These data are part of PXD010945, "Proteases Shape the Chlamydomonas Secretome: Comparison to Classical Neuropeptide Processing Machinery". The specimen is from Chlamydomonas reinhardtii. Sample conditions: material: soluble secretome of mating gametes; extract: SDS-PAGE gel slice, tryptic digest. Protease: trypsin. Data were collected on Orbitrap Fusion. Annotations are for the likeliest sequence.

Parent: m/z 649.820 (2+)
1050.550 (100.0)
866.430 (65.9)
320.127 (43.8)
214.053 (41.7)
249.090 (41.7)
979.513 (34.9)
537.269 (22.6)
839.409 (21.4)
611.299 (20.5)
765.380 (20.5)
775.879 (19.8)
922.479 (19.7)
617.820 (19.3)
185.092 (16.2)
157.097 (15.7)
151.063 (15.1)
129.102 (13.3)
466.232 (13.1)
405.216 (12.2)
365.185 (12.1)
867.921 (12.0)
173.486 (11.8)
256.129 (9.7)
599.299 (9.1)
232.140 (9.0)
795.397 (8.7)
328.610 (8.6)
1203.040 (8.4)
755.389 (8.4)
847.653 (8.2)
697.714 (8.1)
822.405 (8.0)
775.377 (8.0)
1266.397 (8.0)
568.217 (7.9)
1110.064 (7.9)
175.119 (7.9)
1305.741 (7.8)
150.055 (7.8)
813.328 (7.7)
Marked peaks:
129.102 → y1-H2O
185.092 → b2-CH4SO
249.090 → b2
256.129 → b3-CH4SO
320.127 → b3
365.185 → y3
466.232 → y4
537.269 → y5
599.299 → y11++
617.820 → p-CH4SO++
765.380 → y7
866.430 → y8
979.513 → y9
1050.550 → y10
What it could be:
- TM[Oxidation]ALTDLATSMK (99%)
Molecular formula: C53H95N13O20S2
Monoisotopic mass: 1297.6258 Da
Species: Chlamydomonas reinhardtii
Neutral mass: 1297.625 Da
Residues whose order the peaks leave open: D6-L7, S10-K12